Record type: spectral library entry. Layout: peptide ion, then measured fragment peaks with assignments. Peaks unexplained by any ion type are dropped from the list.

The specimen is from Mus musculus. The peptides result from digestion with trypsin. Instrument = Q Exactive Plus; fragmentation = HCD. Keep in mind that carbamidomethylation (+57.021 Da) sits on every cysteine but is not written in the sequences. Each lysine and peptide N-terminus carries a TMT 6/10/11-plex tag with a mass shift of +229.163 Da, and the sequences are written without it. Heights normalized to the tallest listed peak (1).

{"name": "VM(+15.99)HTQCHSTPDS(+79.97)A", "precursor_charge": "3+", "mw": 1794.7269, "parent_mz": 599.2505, "mz": [101.072, 110.072, 159.077, 230.170, 274.103, 301.243, 307.172, 329.240, 371.155, 469.132, 472.202, 476.279, 501.744, 549.340, 570.266, 604.777, 613.334, 613.786, 655.304, 664.306, 778.444, 842.442, 1002.474], "intensity": [0.09, 1.00, 0.66, 0.46, 0.52, 0.20, 0.07, 0.09, 0.84, 0.25, 0.07, 0.10, 0.12, 0.62, 0.21, 0.31, 0.10, 0.18, 0.30, 0.13, 0.10, 0.09, 0.10], "ann": ["immonium Q", "immonium H", "y(2)-H3PO4", "intact tag", "y(3)-H3PO4", "a(1)", "b(3)++", "b(1)", "y(4)-H3PO4", "y(4)", "y(5)-H3PO4", "b(2)", "b(6)++", "b(3)-CH4SO", "b(7)++", "b(8)-H2O++", "b(3)", "b(8)++", "b(9)-H2O++", "b(9)++", "b(5)-CH4SO", "b(5)", "b(6)"]}
P(correct): 95%